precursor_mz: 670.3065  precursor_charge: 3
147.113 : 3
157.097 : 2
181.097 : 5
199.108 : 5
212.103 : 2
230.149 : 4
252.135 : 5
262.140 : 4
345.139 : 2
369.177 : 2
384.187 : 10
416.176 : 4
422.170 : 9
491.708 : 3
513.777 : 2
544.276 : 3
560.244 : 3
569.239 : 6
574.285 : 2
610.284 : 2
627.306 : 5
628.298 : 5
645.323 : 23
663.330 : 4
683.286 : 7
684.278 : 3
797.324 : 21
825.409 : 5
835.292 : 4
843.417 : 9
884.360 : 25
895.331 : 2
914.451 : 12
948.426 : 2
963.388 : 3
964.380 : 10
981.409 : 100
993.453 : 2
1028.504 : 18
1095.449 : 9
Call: TKDTQAPTANPSNNFC(cam)DK [0.99]
PTMs: carbamidomethylation on C16
Monoisotopic mass: 2007.8956 Da
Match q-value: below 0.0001
Precursor neutral mass: 2007.898 Da
Order not shown by the fragments: T1-K2, D3-Q5, P7-T8
Peak annotations:
981.41: y8
884.36: y7
645.32: b6
797.32: y6
1028.50: b10
914.45: b9
964.38: y8-NH3
384.19: int. PTAN
843.42: b8
422.17: y3
1095.45: y9
683.29: y5
569.24: y4
627.31: b6-H2O
628.30: b6-NH3
825.41: b8-H2O
199.11: int. PT
181.10: int. PT-H2O
230.15: b2
262.14: y2
416.18: int. DTQA
147.11: y1
963.39: y8-H2O
560.24: int. PSNNF
212.10: int. NP
574.29: b5
345.14: int. DTQ

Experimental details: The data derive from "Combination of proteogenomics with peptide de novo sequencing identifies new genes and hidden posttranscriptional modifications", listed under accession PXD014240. Organism: Sordaria macrospora. Experimental condition: strain: R19027 (wild type); genotype: wild type; genome: PRJNA391581; material: mycelium; time: 7 days; medium: BMM liquid medium; method: trypsin digestion, pH 8. The protease here was trypsin.